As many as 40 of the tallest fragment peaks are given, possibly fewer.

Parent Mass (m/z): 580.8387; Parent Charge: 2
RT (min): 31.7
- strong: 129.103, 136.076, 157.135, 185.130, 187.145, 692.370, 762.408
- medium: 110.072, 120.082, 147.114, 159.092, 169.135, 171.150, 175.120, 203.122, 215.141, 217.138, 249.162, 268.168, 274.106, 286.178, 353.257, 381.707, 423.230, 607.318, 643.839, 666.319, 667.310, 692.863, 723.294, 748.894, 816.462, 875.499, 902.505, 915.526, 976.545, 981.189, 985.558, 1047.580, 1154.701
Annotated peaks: 120.08 is imm(F), 129.10 is y1-H2O, 147.11 is y1, 157.14 is a2, 185.13 is b2, 268.17 is b3-H2O, 286.18 is b3, 381.71 is y6²⁺, 423.23 is y3, 762.41 is y6, 875.50 is y7, 976.55 is y8, 1047.58 is y9
Candidate peptides:
#1 IATIPELFEK	near certain
PTMs: none | Chemical formula: C55H89N11O16 | Precursor mass error: +12.0 ppm | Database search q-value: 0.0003 | Protein's organism: Acididesulfobacillus acetoxydans | Neutral mass: 1159.663 Da

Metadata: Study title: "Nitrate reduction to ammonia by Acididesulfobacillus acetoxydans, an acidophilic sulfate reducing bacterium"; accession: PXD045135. Source organism: Acididesulfobacillus acetoxydans. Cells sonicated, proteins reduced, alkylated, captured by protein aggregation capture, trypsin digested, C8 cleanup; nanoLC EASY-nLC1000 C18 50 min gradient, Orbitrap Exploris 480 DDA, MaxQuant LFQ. The enzyme used for digestion was trypsin. Fragmentation was carried out by HCD, with Orbitrap Exploris 480 as the instrument.